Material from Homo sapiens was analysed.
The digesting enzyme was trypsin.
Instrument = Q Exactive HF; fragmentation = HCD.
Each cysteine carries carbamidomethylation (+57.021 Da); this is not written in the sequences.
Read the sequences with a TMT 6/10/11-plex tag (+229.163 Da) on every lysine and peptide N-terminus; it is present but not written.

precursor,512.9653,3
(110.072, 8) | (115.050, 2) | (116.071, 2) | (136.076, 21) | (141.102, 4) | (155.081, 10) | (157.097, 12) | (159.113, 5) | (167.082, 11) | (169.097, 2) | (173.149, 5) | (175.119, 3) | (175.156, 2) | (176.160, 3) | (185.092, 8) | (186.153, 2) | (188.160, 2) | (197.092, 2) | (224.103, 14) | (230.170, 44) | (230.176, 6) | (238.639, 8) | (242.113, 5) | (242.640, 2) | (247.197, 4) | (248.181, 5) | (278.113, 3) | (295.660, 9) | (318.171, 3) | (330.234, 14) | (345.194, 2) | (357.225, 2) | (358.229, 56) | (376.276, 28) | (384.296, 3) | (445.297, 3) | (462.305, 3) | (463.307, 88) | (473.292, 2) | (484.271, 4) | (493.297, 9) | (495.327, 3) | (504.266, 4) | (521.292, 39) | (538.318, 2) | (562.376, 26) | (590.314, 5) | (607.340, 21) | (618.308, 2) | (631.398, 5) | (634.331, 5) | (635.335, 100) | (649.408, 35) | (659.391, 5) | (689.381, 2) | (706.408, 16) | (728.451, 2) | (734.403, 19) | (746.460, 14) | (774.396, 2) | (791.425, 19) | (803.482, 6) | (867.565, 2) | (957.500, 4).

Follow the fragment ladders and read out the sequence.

In neutral form, the 3+ precursor at m/z 512.9653 has a mass of 1535.874 Da.

We read the y series from the C-terminus, starting from water plus a proton (19.018):
y1 376.276: +357.258 = K(+229.16)
y2 463.307: +87.031 = S
y3 562.376: +99.069 = V
y4 649.408: +87.032 = S
y5 746.460: +97.052 = P
y6 803.482: +57.022 = G
Beyond the last y ion, up to the whole peptide (MH+): 733.40 = a gap of unknown composition

b series from the N-terminal end, starting value H+ (1.007):
b1 358.229: +357.222 = Q with the terminal +229.16
b2 521.292: +163.063 = Y
b3 635.335: +114.043 = N
b4 734.403: +99.068 = V
b5 791.425: +57.022 = G

The peptide QYNVGPSVSK is the match, with a theoretical mass of 1535.871 Da.

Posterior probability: 99%
Fragment annotation: 136.076 -> Y immonium; 155.081 -> int GP; 157.097 -> int VG; 167.082 -> int PS-H2O; 185.092 -> int PS; 224.103 -> int GPS-H2O; 230.170 -> intact tag; 242.113 -> int GPS; 278.113 -> int YN; 330.234 -> a1+; 358.229 -> b1+; 376.276 -> y1+; 445.297 -> y2-H2O+; 463.307 -> y2+; 493.297 -> a2+; 504.266 -> b2-NH3+; 521.292 -> b2+; 562.376 -> y3+; 607.340 -> a3+; 618.308 -> b3-NH3+; 631.398 -> y4-H2O+; 635.335 -> b3+; 649.408 -> y4+; 706.408 -> a4+; 728.451 -> y5-H2O+; 734.403 -> b4+; 746.460 -> y5+; 774.396 -> b5-NH3+; 791.425 -> b5+; 803.482 -> y6+; 957.500 -> b7-H2O+